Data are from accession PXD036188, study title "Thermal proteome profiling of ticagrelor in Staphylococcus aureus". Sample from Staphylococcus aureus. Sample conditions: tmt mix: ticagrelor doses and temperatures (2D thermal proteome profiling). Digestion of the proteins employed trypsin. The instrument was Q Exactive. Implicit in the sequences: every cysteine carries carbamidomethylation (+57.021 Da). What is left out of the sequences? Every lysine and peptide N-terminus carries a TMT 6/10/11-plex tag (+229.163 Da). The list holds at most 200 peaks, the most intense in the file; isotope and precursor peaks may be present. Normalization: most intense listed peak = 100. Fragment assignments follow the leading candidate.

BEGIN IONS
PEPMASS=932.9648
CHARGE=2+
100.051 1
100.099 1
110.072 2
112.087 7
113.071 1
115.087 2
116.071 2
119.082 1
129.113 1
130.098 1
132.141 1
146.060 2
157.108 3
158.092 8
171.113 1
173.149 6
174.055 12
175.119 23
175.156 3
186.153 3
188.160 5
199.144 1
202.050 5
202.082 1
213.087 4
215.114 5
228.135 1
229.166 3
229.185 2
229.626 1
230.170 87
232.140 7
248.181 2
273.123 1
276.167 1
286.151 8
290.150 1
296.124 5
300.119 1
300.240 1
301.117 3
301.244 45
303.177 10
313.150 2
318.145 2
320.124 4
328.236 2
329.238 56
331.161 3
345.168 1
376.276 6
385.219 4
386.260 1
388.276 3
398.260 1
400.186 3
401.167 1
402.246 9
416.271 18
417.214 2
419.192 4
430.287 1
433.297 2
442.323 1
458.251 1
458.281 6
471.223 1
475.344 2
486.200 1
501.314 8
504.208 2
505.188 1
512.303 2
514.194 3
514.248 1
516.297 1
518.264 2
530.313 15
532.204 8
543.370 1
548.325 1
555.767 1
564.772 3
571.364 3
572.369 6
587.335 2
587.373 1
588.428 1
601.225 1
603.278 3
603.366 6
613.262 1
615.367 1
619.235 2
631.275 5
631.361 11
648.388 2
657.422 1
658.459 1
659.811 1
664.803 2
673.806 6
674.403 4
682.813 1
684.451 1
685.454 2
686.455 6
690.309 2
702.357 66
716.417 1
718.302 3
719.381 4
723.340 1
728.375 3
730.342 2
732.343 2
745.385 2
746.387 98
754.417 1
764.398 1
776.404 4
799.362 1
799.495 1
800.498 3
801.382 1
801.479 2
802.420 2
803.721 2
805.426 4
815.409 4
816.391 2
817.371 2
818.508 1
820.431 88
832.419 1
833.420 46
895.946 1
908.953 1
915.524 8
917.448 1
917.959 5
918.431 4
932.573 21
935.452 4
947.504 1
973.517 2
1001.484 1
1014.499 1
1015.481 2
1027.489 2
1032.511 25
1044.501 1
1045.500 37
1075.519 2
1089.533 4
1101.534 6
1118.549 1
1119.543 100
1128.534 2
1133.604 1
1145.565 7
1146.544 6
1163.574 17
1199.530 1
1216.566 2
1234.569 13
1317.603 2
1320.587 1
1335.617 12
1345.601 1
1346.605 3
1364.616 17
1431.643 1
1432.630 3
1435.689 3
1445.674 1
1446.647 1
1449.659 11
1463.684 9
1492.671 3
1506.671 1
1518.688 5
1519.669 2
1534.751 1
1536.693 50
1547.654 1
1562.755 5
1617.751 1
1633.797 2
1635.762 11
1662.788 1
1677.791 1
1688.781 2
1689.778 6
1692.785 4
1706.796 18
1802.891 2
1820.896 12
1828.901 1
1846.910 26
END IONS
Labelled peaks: y10 (1119.54); b5 (746.39); y7 (820.43); intact tag (230.17); y6-NH3 (702.36); b1 (329.24); y14 (1536.69); b6 (833.42); a1 (301.24); b8 (1045.50); y9 (1032.51); y1 (175.12); b2 (416.27); b10 (1364.62); b3 (530.31); y11 (1234.57); y12 (1335.62); y13 (1449.66); b4 (631.36); y3 (303.18); y4 (402.25); b11 (1463.68); y3-NH3 (286.15); y5 (501.31); internal-PDTW(+31.99) (532.20); y1-NH3 (158.09); y2 (232.14); imm. R-NH3 (112.09); b9 (1146.54); a4 (603.37); y10-H2O (1101.53); y2-NH3 (215.11); b12 (1562.76); y14-H2O (1518.69); internal-PDTW(+31.99)V (631.28); internal-TW(+31.99)V (419.19); internal-PD (213.09); a6 (805.43); y8 (935.45); internal-TW(+31.99) (320.12); b6-H2O (815.41); y6 (719.38); y8-NH3 (918.43); y4-NH3 (385.22); a2 (388.28); y13-NH3 (1432.63); a11 (1435.69); b5-H2O (728.38); b10-H2O (1346.61); y1-H2O (157.11); b8-H2O (1027.49); b13 (1633.80); y11-H2O (1216.57); b9-H2O (1128.53); y14-NH3 (1519.67); y7-H2O (802.42); internal-PDTW(+31.99)VV (730.34); internal-W(+31.99)VV (417.21); y9-NH3 (1015.48); internal-W(+31.99)V (318.15); b3-H2O (512.30); internal-TW(+31.99)VV (518.26); b6-NH3 (816.39); y12-H2O (1317.60); internal-VA (171.11); a9 (1118.55); b2-H2O (398.26); internal-W(+31.99)V-CO (290.15); a12 (1534.75); internal-SN (202.08); internal-VV (199.14); internal-VAG (228.14); imm. R (129.11); b11-H2O (1445.67); y8-H2O (917.45); internal-DSP (300.12); internal-TDSP (401.17); b11-NH3 (1446.65); y13-H2O (1431.64); y9-H2O (1014.50)
Peptide call: VSNTDSPDTW(+31.99)VVAGR
Match probability: 90%
PTMs: dioxidation on W10
Molecular formula: C76[13C]4H126N21[15N]O29
Explained intensity: 75%
Cleavages seen: 14 of 14
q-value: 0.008
Observed mass: 1863.915 Da